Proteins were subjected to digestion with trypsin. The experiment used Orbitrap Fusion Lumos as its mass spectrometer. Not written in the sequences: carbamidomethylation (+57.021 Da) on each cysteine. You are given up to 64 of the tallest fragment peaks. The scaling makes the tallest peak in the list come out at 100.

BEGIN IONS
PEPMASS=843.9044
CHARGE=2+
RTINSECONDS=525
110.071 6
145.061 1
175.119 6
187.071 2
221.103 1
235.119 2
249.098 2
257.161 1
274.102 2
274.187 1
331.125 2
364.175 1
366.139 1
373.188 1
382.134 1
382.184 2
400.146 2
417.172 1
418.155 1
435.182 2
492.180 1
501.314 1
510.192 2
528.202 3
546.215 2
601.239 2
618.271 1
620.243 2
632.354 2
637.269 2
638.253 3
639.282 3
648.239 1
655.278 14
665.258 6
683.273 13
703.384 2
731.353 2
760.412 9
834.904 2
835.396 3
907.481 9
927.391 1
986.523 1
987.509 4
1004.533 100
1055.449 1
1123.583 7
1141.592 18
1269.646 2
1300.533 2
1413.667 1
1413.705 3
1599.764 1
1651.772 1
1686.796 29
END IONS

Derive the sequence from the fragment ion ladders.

In neutral form, the 2+ precursor at m/z 843.9044 has a mass of 1685.794 Da.

Reading from the C-terminal end, the y series starts at water plus a proton (19.018):
y1 175.119: +156.101 = R
y2 274.187: +99.068 = V
y4 501.314: +227.127 = possibly A + R, or L/I + N, or Q + V
y5 632.354: +131.040 = M
y6 703.384: +71.030 = A
y7 760.412: +57.028 = G
y8 907.481: +147.069 = F
y9 1004.533: +97.052 = P
y10 1141.592: +137.059 = H
y11 1269.646: +128.054 = Q
y13 1413.705: +144.059 = possibly G + S
y15 1599.764: +186.059 = possibly A + D, or E + G
From the end of the y ladder to the whole peptide (MH+): 87.04 = S

Beginning at a proton (1.007), read the b ions from the N-terminus:
b2 145.061: +144.054 = possibly G + S
b3 274.102: +129.041 = E
b4 331.125: +57.023 = G
b5 418.155: +87.030 = S
b6 546.215: +128.060 = Q
b7 683.273: +137.058 = H
b9 927.391: +244.118 = possibly F + P, or L/I + M
b(n) 1055.449: +128.058 = possibly Q, or A + G
b(n) 1300.533: +245.084 = possibly M + N
From the last b ion up to MH+ less water: 368.26 = a stretch that the mass alone does not identify

Across the two ladders, b 145.061 to the complement of y 1599.764: 57.02 = G
Across the two ladders, b 1300.533 to the complement of y 501.314: 114.04 = N
Across the two ladders, b 1300.533 to the complement of y 274.187: 113.09 = L/I

The peptide SGEGSQHPFGAMNIVR is the match, with a theoretical mass of 1685.794 Da. The ladders do not distinguish L from I.

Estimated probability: 99%
Fragment matches: y9+ (1004.533); p+ (1686.796); y10+ (1141.592); a7+ (655.278); b7+ (683.273); y7+ (760.412); y8+ (907.481); y1+ (175.119); immonium H (110.071); b7-H2O+ (665.258); y9-NH3+ (987.509); b6-H2O+ (528.202); y13+ (1413.705); p-NH3++ (835.396); b13+ (1300.533); y6+ (703.384); p-H2O++ (834.904); y5+ (632.354); b6+ (546.215); internal-HP (235.119); b4+ (331.125); internal-GE (187.071); y11+ (1269.646); b5-H2O+ (400.146); b3+ (274.102); internal-HPF (382.184); y2+ (274.187); y4+ (501.314); b2+ (145.061); b5+ (418.155); b11+ (1055.449); internal-PFGAMN (618.271); y15+ (1599.764); internal-PFGA (373.188); b9+ (927.391); y2-NH3+ (257.161)